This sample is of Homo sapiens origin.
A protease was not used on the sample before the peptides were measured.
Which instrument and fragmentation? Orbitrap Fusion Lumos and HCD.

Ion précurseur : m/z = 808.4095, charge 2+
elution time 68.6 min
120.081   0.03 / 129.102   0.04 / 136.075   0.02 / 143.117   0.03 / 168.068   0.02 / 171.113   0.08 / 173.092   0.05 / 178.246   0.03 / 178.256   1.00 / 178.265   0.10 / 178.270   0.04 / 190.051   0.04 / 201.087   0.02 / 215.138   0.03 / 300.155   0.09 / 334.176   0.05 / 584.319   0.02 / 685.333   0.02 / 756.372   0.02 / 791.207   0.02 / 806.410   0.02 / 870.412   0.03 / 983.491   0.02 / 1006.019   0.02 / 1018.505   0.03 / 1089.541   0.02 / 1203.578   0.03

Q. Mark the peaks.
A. 334.176 (y3); 584.319 (y5); 1018.505 (y9); 1089.541 (y10); 1203.578 (y11); 171.113 (b2); 300.155 (b3); 143.117 (a2); 120.081 (immonium F)

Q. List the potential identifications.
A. {"VAEINATM(ox)SVHLPFA": "firm, 99%"}

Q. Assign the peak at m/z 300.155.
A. The annotation at m/z 300.155 is b3, which stands for the first 3 residues (VAE), charge 1+.

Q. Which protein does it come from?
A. Septin-11 (SEPTIN11, Q9NVA2), residues 221 to 235.